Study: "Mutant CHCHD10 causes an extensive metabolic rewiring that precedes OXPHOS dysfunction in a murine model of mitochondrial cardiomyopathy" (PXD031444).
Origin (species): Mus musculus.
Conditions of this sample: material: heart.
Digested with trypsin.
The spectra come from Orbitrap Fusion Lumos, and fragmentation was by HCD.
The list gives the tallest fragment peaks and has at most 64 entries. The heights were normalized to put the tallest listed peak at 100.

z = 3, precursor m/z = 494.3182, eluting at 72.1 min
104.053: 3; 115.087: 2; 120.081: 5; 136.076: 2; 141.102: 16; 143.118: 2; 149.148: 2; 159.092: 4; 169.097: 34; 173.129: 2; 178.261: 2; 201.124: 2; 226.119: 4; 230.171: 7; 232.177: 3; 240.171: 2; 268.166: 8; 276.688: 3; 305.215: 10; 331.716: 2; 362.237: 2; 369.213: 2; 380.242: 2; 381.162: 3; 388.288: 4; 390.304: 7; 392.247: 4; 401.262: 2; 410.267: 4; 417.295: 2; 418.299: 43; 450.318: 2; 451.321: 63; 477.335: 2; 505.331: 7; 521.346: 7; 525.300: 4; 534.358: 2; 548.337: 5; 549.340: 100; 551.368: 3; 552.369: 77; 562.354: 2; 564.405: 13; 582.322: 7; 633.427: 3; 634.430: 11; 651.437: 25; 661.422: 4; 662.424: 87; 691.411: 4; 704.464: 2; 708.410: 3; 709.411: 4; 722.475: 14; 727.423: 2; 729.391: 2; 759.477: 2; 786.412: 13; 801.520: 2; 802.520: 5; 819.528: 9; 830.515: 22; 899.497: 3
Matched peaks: 451.321 y1 +K[+304.2071], 552.369 y2 +T, 276.688 y2(2+), 651.437 y3 +V, 722.475 y4 +A, 819.528 y5 +P, 410.267 y5(2+), 418.299 b1 +[+304.2071]-L, 549.340 b2 +M, 662.424 b3 +I, 759.477 b4 +P, 830.515 b5 +A, 534.358 y2-H2O, 633.427 y3-H2O, 704.464 y4-H2O, 801.520 y5-H2O, 401.262 y5-H2O(2+), 390.304 a1, 521.346 a2, 634.430 a3, 802.520 a5, 141.102 int(PA-CO), 169.097 int(PA), 173.129 int(VT-CO), 201.124 int(VT), 268.166 int(PAV), 369.213 int(PAVT), 104.053 immonium M, 305.215 intact tag
Ranking: {"[+304.2071]-LMIPAVTK[+304.2071]": "firm"}
Modifications: a TMTpro tag on the N-terminus and a TMTpro tag on K8
Calculated mass: 1479.9344 Da
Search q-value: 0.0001
Residues the ladder does not order: none